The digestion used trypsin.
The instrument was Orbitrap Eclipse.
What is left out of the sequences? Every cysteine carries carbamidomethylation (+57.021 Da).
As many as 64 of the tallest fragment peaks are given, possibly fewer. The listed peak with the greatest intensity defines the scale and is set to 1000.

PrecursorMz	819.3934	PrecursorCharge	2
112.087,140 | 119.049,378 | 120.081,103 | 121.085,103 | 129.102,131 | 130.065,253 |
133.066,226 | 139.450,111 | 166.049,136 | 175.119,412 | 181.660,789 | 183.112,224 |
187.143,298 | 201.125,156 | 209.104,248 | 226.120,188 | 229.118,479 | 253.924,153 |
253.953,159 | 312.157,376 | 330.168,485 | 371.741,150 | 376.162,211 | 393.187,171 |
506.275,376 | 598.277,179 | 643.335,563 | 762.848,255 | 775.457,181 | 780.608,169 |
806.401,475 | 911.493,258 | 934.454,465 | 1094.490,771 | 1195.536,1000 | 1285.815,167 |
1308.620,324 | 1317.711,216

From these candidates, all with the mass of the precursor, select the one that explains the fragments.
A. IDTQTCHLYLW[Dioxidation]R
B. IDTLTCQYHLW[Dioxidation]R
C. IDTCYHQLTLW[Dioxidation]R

Best fit: B
Matching b and y ions: 7 for A, 13 for B and 7 for C.

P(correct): 0.90
Ion assignments: 112.087 = Imm-R-17, 175.119 = y1, 201.125 = a2, 229.118 = b2, 312.157 = b3-18, 330.168 = b3, 376.162 = y2-17, 393.187 = y2, 506.275 = y3, 598.277 = y8^2, 643.335 = y4, 762.848 = y11^2, 806.401 = y5, 934.454 = y6, 1094.490 = y7, 1195.536 = y8, 1308.620 = y9